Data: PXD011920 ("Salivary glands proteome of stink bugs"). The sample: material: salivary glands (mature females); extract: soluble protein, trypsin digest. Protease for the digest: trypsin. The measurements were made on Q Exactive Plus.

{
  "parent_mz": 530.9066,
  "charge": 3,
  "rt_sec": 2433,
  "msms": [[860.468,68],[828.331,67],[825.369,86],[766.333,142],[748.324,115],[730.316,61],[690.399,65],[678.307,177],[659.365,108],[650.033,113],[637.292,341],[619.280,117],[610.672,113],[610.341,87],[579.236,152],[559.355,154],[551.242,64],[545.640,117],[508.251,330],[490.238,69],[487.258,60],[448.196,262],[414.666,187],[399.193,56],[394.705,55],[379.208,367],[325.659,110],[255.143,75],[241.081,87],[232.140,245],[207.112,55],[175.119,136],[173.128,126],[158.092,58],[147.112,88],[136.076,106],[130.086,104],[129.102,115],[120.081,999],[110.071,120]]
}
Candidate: FYHMVFEEEFGR
Estimated probability: 99%
Chemical formula: C75H99N17O20S
Calculated mass: 1589.6973 Da
Error: +0.4 ppm
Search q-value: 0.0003
Observed mass: 1589.698 Da
Assignments:
ion	m/z
y1	175.119
y2	232.140
y3	379.208
y4	508.251
y5	637.292
y6	766.333
b3	448.196
b4	579.236
b5	678.307
b6	825.369
y1-NH3	158.092
y4-H2O	490.238
y5-H2O	619.280
y6-H2O	748.324
a4	551.242
H immonium	110.071
F immonium	120.081
Y immonium	136.076